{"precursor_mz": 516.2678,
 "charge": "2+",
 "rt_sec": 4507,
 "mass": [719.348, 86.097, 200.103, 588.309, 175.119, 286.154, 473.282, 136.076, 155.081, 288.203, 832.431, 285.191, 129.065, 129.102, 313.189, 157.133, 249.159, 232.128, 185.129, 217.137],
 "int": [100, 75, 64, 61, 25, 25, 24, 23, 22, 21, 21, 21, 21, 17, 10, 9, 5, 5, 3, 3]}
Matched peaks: 719.348 -> y6+ | 86.097 -> immonium L/I | 200.103 -> b3+ | 588.309 -> y5+ | 175.119 -> y1+ | 473.282 -> y4+ | 832.431 -> y7+ | 285.191 -> a4+ | 129.065 -> b2+ | 313.189 -> b4+ | 157.133 -> int AL-CO | 185.129 -> int AL
Suggested sequence: AGALMDQAVR [confident]
PTMs: none
Formula: C42H74N14O14S
Mass error: -1.9 ppm
Intensity explained: 78%
Bond coverage: 6 of 9
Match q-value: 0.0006
Species: Pseudomonas putida
Neutral mass: 1030.521 Da
Residues the ladder does not order: A1-G2, Q7-V9

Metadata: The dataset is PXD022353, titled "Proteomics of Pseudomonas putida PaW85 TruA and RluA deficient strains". The specimen is from Pseudomonas putida KT2440. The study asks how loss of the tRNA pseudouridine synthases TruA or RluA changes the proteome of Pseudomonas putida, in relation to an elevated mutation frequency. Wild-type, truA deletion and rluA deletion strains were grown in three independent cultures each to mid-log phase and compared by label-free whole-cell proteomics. Sample conditions: strain: PaW85 (KT2440 isogenic); material: whole cells; genotype: rluA deletion; medium: M9 glucose + casamino acids; time: mid-log phase. Protein digestion was performed with trypsin. Source instrument: LTQ Orbitrap XL.